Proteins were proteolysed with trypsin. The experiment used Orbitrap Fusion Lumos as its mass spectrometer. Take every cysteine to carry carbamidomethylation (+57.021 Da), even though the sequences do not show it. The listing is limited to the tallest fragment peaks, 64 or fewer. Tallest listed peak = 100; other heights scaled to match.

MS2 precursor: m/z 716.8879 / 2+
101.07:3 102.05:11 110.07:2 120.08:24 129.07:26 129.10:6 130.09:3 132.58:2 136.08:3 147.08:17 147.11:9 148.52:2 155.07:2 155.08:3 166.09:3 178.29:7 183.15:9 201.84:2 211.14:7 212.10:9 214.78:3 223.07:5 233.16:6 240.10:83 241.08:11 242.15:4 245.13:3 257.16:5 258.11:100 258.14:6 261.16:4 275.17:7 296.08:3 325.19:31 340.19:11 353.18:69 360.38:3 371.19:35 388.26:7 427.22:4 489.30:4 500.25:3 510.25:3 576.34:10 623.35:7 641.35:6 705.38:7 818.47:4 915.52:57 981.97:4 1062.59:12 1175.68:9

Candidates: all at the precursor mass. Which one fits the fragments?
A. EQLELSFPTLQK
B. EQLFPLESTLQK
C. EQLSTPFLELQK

The answer is B, EQLFPLESTLQK. Compare the matched b and y ions: 8 for A, 12 for B and 7 for C.

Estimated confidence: confident, 99%
Annotation:
m/z 101.07: immonium Q
m/z 102.05: a1+
m/z 120.08: immonium F
m/z 129.10: y1-H2O+
m/z 130.09: y1-NH3+
m/z 147.11: y1+
m/z 183.15: int PL-CO
m/z 211.14: int PL
m/z 233.16: int LF-CO
m/z 240.10: b2-H2O+
m/z 241.08: b2-NH3+
m/z 242.15: int QL
m/z 245.13: int FP
m/z 257.16: y2-H2O+
m/z 258.11: b2+
m/z 261.16: int LF
m/z 275.17: y2+
m/z 340.19: int PLE
m/z 353.18: b3-H2O+
m/z 371.19: b3+
m/z 388.26: y3+
m/z 489.30: y4+
m/z 500.25: b4-H2O+
m/z 576.34: y5+
m/z 641.35: int PLESTL
m/z 705.38: y6+
m/z 818.47: y7+
m/z 915.52: y8+
m/z 1062.59: y9+
m/z 1175.68: y10+